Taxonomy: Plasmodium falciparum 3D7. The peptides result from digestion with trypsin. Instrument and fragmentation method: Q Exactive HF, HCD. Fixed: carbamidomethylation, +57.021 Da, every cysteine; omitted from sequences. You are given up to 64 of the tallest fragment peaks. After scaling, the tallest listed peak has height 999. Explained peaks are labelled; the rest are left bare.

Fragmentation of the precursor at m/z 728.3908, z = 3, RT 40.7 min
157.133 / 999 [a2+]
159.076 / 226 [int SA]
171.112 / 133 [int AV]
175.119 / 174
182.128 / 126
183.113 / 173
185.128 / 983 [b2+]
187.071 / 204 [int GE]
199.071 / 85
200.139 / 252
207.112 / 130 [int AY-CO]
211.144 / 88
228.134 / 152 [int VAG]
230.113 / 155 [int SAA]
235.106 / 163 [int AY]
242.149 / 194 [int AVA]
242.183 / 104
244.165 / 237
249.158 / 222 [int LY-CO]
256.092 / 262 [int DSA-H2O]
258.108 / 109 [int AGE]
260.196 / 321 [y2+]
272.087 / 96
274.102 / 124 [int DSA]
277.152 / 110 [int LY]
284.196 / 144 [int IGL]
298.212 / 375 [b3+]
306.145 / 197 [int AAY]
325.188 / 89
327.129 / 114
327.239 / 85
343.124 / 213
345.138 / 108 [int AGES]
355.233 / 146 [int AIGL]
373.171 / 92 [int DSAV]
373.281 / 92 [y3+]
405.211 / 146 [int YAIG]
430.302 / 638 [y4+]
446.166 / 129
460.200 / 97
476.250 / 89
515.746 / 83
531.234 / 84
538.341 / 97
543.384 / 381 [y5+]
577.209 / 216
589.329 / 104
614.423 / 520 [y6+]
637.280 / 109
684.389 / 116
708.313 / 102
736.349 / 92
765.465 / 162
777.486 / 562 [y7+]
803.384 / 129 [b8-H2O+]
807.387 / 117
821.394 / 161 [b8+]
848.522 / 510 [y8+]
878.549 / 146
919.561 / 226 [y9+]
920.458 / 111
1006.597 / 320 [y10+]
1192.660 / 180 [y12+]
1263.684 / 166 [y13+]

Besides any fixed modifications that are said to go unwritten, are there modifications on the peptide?
No modifications to list.

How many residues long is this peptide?
A total of 22 residues.

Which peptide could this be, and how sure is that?
1. AILYSDSAVAGESAAYAIGLLK - firm

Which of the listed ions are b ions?
b2, b3 and b8.

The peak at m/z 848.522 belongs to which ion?
That peak, m/z 848.522, is y8+: the last 8 residues (AYAIGLLK), charge 1+.

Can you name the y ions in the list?
y2, y3, y4, y5, y6, y7, y8, y9, y10, y12 and y13.